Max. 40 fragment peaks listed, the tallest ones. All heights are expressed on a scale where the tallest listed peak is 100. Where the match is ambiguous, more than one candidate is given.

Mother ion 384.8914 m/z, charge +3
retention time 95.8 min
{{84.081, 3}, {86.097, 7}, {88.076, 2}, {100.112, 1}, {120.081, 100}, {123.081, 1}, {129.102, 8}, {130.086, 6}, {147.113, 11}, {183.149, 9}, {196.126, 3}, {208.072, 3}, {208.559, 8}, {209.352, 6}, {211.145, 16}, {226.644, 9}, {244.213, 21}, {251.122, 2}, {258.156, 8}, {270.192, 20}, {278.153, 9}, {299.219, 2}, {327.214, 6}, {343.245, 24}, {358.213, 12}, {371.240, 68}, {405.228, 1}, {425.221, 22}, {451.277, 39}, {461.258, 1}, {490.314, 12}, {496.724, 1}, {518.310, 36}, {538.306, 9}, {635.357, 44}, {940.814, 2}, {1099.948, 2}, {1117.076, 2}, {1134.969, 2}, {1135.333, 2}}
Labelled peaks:
  147.113 y1
  278.153 y2
  425.221 y3
  538.306 y4
  635.357 y5
  258.156 b2
  371.240 b3
  518.310 b4
  129.102 y1-18
  130.086 y1-17
  343.245 a3
  490.314 a4
  183.149 internal PL-28
  211.145 internal PL
  358.213 internal IFP
  84.081 imm. K-17
  86.097 imm. L/I
  120.081 imm. F
Likeliest peptide: RTIFPLFMK - 0.99
Modifications: none; Chemical formula: C56H89N13O11S; Calculated mass: 1151.6525 Da; Precursor mass error: -0.1 ppm; From protein: Beta-catenin-like protein 1 (CTNNBL1, Q8WYA6); Species: Homo sapiens; Order not shown by the fragments: R1-T2

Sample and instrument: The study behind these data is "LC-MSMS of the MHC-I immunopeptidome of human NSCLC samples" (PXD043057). Sample origin: Homo sapiens. The peptides went into the measurement without being digested by a protease. Spectra from orbitrap.